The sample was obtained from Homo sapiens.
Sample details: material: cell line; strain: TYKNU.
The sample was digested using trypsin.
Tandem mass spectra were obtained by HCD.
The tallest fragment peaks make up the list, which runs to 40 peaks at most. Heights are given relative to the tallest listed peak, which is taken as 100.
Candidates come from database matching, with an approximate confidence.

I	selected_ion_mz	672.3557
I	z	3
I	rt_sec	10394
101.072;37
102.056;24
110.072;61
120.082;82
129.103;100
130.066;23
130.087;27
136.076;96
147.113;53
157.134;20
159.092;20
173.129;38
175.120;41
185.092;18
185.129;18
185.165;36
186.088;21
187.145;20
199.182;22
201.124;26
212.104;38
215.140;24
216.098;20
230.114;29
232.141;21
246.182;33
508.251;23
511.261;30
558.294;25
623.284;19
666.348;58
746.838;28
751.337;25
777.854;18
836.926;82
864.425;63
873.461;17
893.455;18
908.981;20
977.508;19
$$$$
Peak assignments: 175.120 [y1] | 232.141 [y2] | 508.251 [y4] | 623.284 [y5] | 751.337 [y6] | 864.425 [y7] | 977.508 [y8] | 836.926 [y14²⁺] | 230.114 [b2] | 212.104 [b2-H2O] | 511.261 [b9-NH3²⁺] | 101.072 [a1] | 666.348 [p-H2O³⁺] | 187.145 [internal TL-CO] | 215.140 [internal TL] | 102.056 [imm. E] | 110.072 [imm. H] | 120.082 [imm. F]
Call: QTLPFKEGHILQDFEGR
Probability correct: 99%
Runners-up: none
Molecular formula: C91H139N25O27; Theoretical neutral mass: 2014.0272 Da; Precursor error: +8.9 ppm; Backbone bonds with an ion: 9 of 16; Protein: Transforming growth factor-beta receptor-associated protein 1 (TGFBRAP1, Q8WUH2); Organism: Homo sapiens; Residues the ladder does not order: Q1-T2, P4-H9, F14-E15